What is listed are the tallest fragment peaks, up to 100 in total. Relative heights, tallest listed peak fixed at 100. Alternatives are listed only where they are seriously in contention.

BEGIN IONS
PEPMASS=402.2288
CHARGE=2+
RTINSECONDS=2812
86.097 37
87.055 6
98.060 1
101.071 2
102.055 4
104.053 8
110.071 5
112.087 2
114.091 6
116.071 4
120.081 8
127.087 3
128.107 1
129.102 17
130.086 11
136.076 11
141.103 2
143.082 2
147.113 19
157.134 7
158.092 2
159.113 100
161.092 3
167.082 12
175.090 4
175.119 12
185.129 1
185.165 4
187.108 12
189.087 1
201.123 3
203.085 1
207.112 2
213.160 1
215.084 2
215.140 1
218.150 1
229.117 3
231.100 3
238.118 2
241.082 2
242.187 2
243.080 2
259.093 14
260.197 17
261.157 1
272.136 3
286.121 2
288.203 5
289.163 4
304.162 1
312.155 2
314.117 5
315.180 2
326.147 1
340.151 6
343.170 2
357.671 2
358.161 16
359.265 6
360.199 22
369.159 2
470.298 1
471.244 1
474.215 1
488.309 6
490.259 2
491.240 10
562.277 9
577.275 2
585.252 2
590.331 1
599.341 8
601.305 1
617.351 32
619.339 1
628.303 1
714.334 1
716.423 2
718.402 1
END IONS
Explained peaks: y1 +K at 147.113 | y2 +L at 260.197 | y3 +V at 359.265 | y4 +E at 488.309 | y5 +E at 617.351 | y6 +V at 716.423 | b2 +SV at 187.108 | y1-H2O at 129.102 | y1-NH3 at 130.086 | y2-H2O at 242.187 | y4-H2O at 470.298 | y5-H2O at 599.341 | a2 at 159.113 | internal VL-CO at 185.165 | internal VE-CO at 201.123 | internal VL at 213.160 | internal VE at 229.117 | internal EE-H2O at 241.082 | internal EE at 259.093 | internal VEE-H2O at 340.151 | internal VEE at 358.161 | internal EEVL at 471.244 | Imm-L/I at 86.097 | Imm-E at 102.055
Rank 1: SVEEVLK
Probability correct: 99%
PTMs: none; Chemical formula: C35H62N8O13; Calculated monoisotopic mass: 802.4436 Da; Bond coverage: 6 of 6; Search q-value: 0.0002; Residues the ladder does not order: none

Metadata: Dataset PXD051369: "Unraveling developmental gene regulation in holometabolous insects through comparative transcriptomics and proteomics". The specimen is from Bombyx mori. The sample: material: whole animal; time: egg, freshly laid (white); stage: egg. The enzyme used for digestion was trypsin. Instrument = Orbitrap Exploris 480; fragmentation = HCD.